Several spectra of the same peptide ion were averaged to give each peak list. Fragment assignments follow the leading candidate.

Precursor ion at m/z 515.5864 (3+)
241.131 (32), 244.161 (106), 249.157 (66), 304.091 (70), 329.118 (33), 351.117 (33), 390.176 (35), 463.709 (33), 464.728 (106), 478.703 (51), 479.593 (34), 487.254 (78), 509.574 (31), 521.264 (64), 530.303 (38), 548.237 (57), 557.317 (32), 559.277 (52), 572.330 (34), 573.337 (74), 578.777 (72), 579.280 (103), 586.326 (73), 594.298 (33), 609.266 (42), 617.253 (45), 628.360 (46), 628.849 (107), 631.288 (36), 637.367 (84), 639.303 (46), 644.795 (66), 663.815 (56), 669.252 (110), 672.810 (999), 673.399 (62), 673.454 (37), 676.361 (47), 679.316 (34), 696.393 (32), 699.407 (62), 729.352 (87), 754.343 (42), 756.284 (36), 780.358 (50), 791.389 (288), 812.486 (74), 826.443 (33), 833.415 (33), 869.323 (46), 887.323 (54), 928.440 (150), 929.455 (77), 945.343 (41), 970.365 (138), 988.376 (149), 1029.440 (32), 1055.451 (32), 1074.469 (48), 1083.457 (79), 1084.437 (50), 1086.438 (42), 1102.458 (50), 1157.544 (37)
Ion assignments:
mz,ion
244.161,y2 +PK
676.361,y6
791.389,y7 +D
928.440,y8 +H
464.728,y8^2+
521.264,y9^2+ +I
578.777,y10^2+ +D
672.810,y12^2+ +GM
729.352,y13^2+ +L
754.343,b7
478.703,b9^2+ +DS
663.815,y12-H2O^2+
509.574,p-H2O^3+
304.091,internal GMD
579.280,y10^2+ isotope
929.455,y8 isotope
Rank 1: SLGMDIHDSMTLPK
How sure: 0.99
PTMs: none; Bonds covered: 9 of 13

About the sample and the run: The origin of the sample is Zea mays. Which fragmentation method? CID.